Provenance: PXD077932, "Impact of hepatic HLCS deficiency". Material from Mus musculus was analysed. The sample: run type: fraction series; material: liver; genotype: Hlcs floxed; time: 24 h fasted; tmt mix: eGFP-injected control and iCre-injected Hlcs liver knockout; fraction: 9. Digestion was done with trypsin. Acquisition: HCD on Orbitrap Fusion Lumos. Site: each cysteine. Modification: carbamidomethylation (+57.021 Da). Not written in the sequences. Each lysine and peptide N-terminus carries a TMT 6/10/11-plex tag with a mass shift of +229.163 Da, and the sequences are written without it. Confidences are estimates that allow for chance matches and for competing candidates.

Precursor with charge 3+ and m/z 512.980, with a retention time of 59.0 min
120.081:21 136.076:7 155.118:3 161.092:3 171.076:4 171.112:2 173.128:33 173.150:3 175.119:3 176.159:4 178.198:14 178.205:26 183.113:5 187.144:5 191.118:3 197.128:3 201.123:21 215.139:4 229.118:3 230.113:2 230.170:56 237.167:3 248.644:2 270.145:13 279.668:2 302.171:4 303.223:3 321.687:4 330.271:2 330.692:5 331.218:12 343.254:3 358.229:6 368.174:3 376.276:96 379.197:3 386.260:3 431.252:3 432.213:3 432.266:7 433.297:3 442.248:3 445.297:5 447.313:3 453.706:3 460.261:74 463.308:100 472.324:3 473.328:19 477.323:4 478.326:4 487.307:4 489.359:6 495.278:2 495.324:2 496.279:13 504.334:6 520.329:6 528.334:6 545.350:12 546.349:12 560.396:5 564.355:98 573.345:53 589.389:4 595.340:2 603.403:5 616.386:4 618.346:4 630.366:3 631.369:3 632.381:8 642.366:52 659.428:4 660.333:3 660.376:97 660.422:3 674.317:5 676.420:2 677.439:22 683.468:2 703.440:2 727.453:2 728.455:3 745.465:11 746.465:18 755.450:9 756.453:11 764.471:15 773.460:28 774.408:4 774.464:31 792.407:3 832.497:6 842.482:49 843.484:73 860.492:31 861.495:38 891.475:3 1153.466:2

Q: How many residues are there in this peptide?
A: 10 residues long.

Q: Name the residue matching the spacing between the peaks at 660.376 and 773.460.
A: The gap comes to 113.084. The residue that fits is leucine or isoleucine (L/I), residue mass 113.084.

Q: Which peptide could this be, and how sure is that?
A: TEISLSLTSK
Match probability: 99%

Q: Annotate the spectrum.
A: {"internal-IS-CO": 173.128, "internal-IS-H2O": 183.113, "internal-LT-CO": 187.144, "internal-LT-H2O": 197.128, "internal-IS": 201.123, "internal-LT": 215.139, "cleaved tag": 230.170, "internal-SLT": 302.171, "a1": 303.223, "b1": 331.218, "y1": 376.276, "a2": 432.266, "b2-H2O": 442.248, "y2-H2O": 445.297, "b2": 460.261, "y2": 463.308, "a3": 545.350, "y3-H2O": 546.349, "y3": 564.355, "b3": 573.345, "a4": 632.381, "b4-H2O": 642.366, "y4-H2O": 659.428, "b4": 660.376, "y4": 677.439, "a5": 745.465, "y5-H2O": 746.465, "b5-H2O": 755.450, "y5": 764.471, "b5": 773.460, "a6": 832.497, "b6-H2O": 842.482, "b6": 860.492}

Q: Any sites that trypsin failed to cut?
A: No, none.

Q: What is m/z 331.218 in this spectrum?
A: mz=331.218; ion=b1; description=the first residue (T), charge 1+

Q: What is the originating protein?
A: Ras GTPase-activating-like protein IQGAP2 (Iqgap2, Q3UQ44), residues 1276 to 1285.

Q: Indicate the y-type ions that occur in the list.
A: y1, y2, y3, y4 and y5.